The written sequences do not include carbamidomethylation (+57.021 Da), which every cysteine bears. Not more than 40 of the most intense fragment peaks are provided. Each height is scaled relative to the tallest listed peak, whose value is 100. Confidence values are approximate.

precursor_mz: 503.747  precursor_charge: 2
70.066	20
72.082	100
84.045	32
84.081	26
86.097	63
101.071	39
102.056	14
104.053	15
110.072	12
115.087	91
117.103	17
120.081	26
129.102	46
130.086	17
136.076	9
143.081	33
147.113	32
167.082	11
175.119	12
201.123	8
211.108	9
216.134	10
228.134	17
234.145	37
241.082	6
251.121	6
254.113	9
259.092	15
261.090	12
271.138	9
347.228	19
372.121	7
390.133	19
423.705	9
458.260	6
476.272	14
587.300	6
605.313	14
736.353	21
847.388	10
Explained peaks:
y1+ +K 147.11
y2+ +S 234.15
y3+ +L 347.23
y4+ +E 476.27
y5+ +E 605.31
y6+ +M 736.35
b1+ +(+43.01)-V 143.08
b2+ +Q 271.14
y1-H2O+ 129.10
y1-NH3+ 130.09
y2-H2O+ 216.13
y4-H2O+ 458.26
y5-H2O+ 587.30
y7-NH3+ 847.39
y7-H2O++ 423.71
b2-NH3+ 254.11
a1+ 115.09
int. LS 201.12
int. EE-H2O 241.08
int. EE 259.09
int. ME 261.09
int. MEE-H2O 372.12
int. MEE 390.13
imm V 72.08
imm E-H2O 84.05
imm K-NH3 84.08
imm L/I 86.10
imm Q 101.07
imm E 102.06
imm M 104.05
Call: (+43.01)-VQMEELSK (99%)
Formula: C41H71N11O16S
Cleavages seen: 7 of 7
Source protein: Plectin (PLEC, Q15149)
Location: 2372-2379
Species: Homo sapiens
Precursor neutral mass: 1005.479 Da

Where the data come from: Derived from Homo sapiens. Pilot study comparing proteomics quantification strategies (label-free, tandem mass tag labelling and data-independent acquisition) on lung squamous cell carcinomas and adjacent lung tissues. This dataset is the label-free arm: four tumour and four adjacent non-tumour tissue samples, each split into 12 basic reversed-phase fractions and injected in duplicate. The sample: material: lung tissue; clinical group: lung squamous cell carcinoma tumor; method: label-free LC-MS/MS, Q Exactive, basic reversed-phase fractionation; fraction: bRPLC fraction 12. Digest: trypsin. Method used for fragmentation: HCD.